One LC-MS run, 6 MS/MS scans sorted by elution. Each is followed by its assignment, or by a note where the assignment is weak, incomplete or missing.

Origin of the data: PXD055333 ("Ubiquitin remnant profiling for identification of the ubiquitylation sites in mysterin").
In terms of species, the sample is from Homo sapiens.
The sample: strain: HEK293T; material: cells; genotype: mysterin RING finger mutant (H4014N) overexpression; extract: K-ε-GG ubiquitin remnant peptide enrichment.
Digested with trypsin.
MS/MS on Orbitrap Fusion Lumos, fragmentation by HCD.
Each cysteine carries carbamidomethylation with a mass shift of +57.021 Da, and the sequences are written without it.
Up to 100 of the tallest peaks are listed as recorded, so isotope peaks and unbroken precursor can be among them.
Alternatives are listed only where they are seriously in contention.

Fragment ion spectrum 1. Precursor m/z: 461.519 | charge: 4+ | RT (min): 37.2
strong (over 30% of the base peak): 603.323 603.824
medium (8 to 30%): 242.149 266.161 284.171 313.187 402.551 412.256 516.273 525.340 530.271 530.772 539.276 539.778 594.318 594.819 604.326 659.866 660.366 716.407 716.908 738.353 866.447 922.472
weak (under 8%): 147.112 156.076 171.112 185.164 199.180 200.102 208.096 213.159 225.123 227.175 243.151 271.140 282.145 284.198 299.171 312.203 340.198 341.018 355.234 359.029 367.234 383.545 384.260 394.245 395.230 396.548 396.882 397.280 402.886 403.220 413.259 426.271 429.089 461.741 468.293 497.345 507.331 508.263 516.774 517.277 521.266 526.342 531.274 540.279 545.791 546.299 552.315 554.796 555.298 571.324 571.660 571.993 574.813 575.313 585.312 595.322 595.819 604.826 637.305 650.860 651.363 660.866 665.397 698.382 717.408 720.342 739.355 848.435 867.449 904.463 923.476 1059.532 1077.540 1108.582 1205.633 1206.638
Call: unidentified

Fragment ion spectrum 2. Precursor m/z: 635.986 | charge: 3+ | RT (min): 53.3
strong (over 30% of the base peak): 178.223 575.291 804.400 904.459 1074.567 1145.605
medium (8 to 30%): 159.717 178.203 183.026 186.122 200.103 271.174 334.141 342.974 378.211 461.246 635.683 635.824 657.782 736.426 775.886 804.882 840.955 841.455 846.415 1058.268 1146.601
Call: AAGVGEFEAGISK[GG]NGQTR
Confidence: 90%
Bonds covered: 8 of 17; Termini: one end was not made by the enzyme; Residues the ladder does not order: A1-G3, E6-E8, G10-I11, S12-K13, G15-R18
Labelled peaks: y4 (461.246), y5 (575.291), y7 (904.459), y9 (1074.567), y10 (1145.605), y13^2+ (775.886), y14^2+ (804.400), b3 (200.103), int. GEF (334.141), y10 M+1 (1146.601)

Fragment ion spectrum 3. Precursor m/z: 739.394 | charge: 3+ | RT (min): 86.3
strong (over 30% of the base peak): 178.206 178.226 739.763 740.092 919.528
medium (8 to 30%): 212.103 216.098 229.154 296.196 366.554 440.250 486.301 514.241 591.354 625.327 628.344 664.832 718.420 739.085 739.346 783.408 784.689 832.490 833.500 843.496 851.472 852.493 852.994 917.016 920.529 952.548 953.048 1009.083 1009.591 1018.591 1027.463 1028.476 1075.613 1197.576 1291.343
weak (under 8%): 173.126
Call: K[GG]GEPVSAEDLGVSGALTVLMK picked at isotope +1
Confidence: 90%
Bonds covered: 8 of 20; Protein match: C-1-tetrahydrofolate synthase, cytoplasmic (MTHFD1, P11586); Residues the ladder does not order: K1-V5, S6-A7, E8-D9, G14-L16, T17-K21
Labelled peaks: y5 (591.354), y8 (832.490), y9 (919.528), y10 (1018.591), y11 (1075.613), b5 (625.327), b7 (783.408), b9 (1027.463), b9^2+ (514.241), b11 (1197.576), int. SGA (216.098), y8 M+1 (833.500), y9 M+1 (920.529)

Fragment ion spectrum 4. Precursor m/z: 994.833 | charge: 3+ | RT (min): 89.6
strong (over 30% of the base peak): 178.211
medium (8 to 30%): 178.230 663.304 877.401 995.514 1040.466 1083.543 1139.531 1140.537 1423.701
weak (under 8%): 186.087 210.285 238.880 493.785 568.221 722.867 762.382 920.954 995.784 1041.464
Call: ANVK[GG]VASTEN[Deamidated]GIIFGNIVYDVSGAASDR
Confidence: 80%
Next best: ANVK[GG]VASTENGIIFGN[Deamidated]IVYDVSGAASDR, 5%; anything else, 15%
Protein match: Coatomer subunit beta (COPB1, P53618)
Labelled peaks, assuming the first: y7 (663.304), y8 (762.382), y9 (877.401), y10 (1040.466), y11 (1139.531), y14 (1423.701), b2 (186.087), y10 M+1 (1041.464), y11 M+1 (1140.537)

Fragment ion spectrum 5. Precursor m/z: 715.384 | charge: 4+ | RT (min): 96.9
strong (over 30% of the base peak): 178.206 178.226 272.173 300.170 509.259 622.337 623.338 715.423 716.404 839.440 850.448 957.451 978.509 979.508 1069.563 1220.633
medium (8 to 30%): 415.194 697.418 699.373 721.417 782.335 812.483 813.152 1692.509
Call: IWDLEGK[GG]IIVDELK[GG]QEVISTSSK
Confidence: 35%
Next best: anything else, 65%
Labelled peaks: y5 (509.259), y6 (622.337), y7 (721.417), y8 (850.448), y9 (978.509), y10 (1220.633), b2 (300.170), b3 (415.194), b8 (1069.563), a2 (272.173), y9 M+1 (979.508)

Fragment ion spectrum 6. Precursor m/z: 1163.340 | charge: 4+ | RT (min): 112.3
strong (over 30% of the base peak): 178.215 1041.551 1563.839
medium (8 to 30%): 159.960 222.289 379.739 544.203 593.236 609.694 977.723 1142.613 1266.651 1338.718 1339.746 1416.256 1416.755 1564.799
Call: SVICPDMYINTNEIGIPMVFATK[GG]LTYPQPVTPWNVQELR picked at isotope +1
Confidence: 55%
Next best: anything else, 45%
Labelled peaks: y8 (1041.551), y9 (1142.613), y11 (1338.718), y13 (1563.839)